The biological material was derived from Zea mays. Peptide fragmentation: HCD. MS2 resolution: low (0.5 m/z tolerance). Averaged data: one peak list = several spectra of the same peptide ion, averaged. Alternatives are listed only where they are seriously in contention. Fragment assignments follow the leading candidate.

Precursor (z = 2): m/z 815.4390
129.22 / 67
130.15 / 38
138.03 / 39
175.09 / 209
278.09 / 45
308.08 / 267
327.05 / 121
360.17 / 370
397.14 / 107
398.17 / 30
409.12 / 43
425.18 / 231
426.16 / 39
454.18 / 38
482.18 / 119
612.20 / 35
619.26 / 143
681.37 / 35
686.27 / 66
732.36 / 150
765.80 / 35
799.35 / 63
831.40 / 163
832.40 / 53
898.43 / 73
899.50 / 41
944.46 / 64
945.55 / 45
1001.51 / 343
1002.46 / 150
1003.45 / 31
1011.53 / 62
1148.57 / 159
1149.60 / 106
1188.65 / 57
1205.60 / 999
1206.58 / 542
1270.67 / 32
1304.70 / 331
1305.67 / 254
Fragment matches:
175.09,y1 +R
360.17,y3 +GK
619.26,y6 +GSD
732.36,y7 +L
831.40,y8 +V
944.46,y9 +L
1001.51,y10 +G
1148.57,y11 +F
1205.60,y12 +G
1304.70,y13 +V
425.18,b4
482.18,b5 +G
686.27,b7 +FG
799.35,b8 +L
898.43,b9 +V
1011.53,b10 +L
1270.67,b13 +GSD
1188.65,y12-17
308.08,b3-18
612.20,b6-17
397.14,a4
454.18,a5
426.16,b4 iso1
832.40,y8 iso1
899.50,b9 iso1
945.55,y9 iso1
1002.46,y10 iso1
1149.60,y11 iso1
1206.58,y12 iso1
1305.67,y13 iso1
Putative peptide: TSHVGFGLVLGSDGKR [0.99]
Explained intensity: 92% | Bonds covered: 10 of 15 | Order taken from the database: T1-H3, G11-D13, G14-K15